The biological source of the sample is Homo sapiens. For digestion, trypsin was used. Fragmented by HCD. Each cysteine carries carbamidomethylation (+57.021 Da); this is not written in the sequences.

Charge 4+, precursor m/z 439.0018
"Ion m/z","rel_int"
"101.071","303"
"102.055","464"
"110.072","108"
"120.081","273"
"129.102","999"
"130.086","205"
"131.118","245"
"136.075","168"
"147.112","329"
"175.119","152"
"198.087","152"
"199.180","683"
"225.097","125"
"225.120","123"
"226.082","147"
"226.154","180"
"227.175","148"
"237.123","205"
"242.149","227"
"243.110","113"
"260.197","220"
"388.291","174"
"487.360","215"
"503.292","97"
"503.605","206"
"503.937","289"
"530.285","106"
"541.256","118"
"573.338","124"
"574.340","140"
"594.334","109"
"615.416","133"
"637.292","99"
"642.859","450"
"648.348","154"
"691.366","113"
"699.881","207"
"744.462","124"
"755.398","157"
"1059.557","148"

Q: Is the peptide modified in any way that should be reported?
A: No, nothing to report.

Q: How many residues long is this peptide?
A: Peptide length = 15 residues.

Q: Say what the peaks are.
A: 101.071 immonium Q, 102.055 immonium E, 129.102 y1-H2O, 130.086 y1-NH3, 147.112 y1, 199.180 a2, 226.154 int(PK), 227.175 b2, 242.149 int(LQ), 243.110 int(QN), 260.197 y2, 388.291 y3, 487.360 y4, 530.285 y9 2+, 594.334 y10 2+, 615.416 y5, 642.859 y11 2+, 691.366 y12-NH3 2+, 699.881 y12 2+, 744.462 y6, 755.398 y13-NH3 2+, 1059.557 y9

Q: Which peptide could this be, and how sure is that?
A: LLQNPKDAEEQVKLK
Confidence: 0.99
Other candidates: none close

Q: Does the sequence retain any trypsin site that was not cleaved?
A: Uncut after K6 and K13; total 2.

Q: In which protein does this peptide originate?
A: Adenylate kinase 8 (AK8, Q96MA6), residues 418 to 432.

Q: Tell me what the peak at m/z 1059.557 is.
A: m/z 1059.557 represents y9, namely the last 9 residues (DAEEQVKLK), charge 1+.

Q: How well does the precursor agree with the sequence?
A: Theoretical m/z 439.0018; mass error 0.0 ppm.